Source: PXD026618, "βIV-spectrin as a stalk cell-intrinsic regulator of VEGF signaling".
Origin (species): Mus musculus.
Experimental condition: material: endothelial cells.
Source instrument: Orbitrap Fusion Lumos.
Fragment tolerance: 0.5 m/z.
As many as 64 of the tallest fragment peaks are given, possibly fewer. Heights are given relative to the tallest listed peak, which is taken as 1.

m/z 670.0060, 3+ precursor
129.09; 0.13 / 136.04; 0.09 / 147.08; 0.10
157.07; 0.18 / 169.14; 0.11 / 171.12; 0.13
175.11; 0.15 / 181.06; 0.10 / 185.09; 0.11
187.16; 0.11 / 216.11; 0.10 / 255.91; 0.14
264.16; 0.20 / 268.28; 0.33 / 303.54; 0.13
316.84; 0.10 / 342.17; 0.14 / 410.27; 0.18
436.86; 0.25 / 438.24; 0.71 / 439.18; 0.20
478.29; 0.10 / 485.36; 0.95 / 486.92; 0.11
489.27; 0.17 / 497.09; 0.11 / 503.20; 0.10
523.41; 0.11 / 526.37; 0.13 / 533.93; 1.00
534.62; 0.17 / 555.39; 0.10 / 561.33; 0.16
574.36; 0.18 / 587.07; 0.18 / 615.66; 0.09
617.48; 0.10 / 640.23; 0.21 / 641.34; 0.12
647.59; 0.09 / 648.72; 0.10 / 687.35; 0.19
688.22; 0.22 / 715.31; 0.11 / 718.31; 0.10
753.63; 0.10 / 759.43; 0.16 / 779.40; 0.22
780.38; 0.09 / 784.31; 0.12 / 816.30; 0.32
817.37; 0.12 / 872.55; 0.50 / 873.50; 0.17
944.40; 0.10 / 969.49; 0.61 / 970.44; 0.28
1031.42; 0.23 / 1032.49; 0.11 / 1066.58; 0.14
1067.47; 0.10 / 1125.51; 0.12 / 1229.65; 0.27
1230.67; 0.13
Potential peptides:
1) RAPLPPM[+15.9949]PTSQGAAQGQER (99%)
Formula: C83H138N28O28S
Theoretical neutral mass: 2006.9956 Da
Precursor error: +0.3 ppm
Share of listed intensity explained: 35%
Backbone bonds with an ion: 10 of 18
Species: Mus musculus
Stretches of unproven order: R1-L4, P8-T9, A14-E18
What each peak is: 129.09 -> a1 | 157.07 -> y1-H2O | 175.11 -> y1 | 268.28 -> b5++ | 316.84 -> b6++ | 410.27 -> a4 | 438.24 -> b4 | 439.18 -> b4 iso1 | 489.27 -> y4 or b9++ | 615.66 -> y12++ | 687.35 -> b14-H2O++ | 688.22 -> y6 | 759.43 -> y7 | 779.40 -> b7 | 780.38 -> b7 iso1 | 816.30 -> y8 | 817.37 -> y8 iso1 | 944.40 -> y9 | 1031.42 -> y10 | 1032.49 -> y10 iso1 | 1229.65 -> y12 | 1230.67 -> y12 iso1